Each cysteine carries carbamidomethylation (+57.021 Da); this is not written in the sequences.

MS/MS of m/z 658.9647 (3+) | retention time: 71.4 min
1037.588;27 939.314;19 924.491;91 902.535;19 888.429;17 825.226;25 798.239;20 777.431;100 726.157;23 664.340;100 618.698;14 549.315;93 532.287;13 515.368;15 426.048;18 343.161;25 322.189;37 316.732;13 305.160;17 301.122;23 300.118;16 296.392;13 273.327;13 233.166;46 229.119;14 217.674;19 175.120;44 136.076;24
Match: DQEGQDVLLFIDNIFR and an iron(III) ion in place of three protons (+52.911 Da), position not fixed by the fragments
Posterior probability: 0.90
Lower-ranked matches: none
Measured neutral mass: 1973.872 Da
Annotated peaks: {"y6": 777.431, "y5": 664.340, "y4": 549.315, "y7": 924.491, "y1": 175.120, "y2": 322.189, "y8": 1037.588, "b7": 825.226, "internal QDV": 343.161, "b6": 726.157, "b3": 426.048, "y2-NH3": 305.160, "internal ID": 229.119, "y4-NH3": 532.287}

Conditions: Experimental condition: material: dried whole insect powder. The protease used was trypsin. Acquired on Q Exactive HF.